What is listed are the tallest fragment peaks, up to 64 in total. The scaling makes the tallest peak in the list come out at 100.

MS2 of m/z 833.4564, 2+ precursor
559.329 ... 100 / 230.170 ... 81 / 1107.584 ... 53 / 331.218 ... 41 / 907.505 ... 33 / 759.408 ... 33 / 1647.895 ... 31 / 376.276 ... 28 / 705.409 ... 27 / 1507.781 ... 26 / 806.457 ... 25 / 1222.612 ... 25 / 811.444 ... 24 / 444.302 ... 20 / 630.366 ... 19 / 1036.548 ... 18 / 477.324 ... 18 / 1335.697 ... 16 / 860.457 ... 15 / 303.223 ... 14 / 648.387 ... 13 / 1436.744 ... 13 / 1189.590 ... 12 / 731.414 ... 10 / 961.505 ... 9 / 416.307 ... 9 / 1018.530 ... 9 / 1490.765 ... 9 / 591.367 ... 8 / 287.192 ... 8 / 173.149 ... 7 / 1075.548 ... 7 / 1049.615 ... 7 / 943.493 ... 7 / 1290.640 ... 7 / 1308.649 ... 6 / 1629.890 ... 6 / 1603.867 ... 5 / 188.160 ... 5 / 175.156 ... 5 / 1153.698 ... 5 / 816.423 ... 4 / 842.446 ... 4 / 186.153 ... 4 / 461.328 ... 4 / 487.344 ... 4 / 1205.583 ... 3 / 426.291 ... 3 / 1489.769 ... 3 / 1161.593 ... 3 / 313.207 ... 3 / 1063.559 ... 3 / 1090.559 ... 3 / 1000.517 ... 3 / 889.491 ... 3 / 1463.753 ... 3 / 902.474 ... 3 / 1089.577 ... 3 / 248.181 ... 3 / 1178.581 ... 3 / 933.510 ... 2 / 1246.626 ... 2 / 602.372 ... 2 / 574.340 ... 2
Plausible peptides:
  (tmt)-TIDAETTGGNTK(tmt), 0.99
Modified residues: a TMT 6/10/11-plex tag on the N-terminus and a TMT 6/10/11-plex tag on K12; Molecular formula: C64[13C]8H122N16[15N]2O26; Monoisotopic mass: 1664.8987 Da; Error: -0.3 ppm; Explained intensity: 78%; Precursor neutral mass: 1664.898 Da
Fragment assignments:
230.17 → tag ion
303.22 → a1
331.22 → b1
376.28 → y1
416.31 → a2
426.29 → b2-H2O
444.30 → b2
477.32 → y2
559.33 → b3
574.34 → y3-NH3
591.37 → y3
602.37 → a4
630.37 → b4
648.39 → y4
705.41 → y5
731.41 → a5
759.41 → b5
806.46 → y6
842.45 → b6-H2O
860.46 → b6
889.49 → y7-H2O
907.51 → y7
933.51 → a7
943.49 → b7-H2O
961.51 → b7
1000.52 → b8-H2O
1018.53 → b8
1036.55 → y8
1075.55 → b9
1089.58 → y9-H2O
1090.56 → y9-NH3
1107.58 → y9
1161.59 → a10
1189.59 → b10
1205.58 → y10-NH3
1222.61 → y10
1290.64 → b11
1335.70 → y11

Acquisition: Biological source: Staphylococcus aureus. Recorded for this sample: tmt mix: ticagrelor doses and temperatures (2D thermal proteome profiling). The peptides come from proteins digested with trypsin. These spectra were measured on Q Exactive.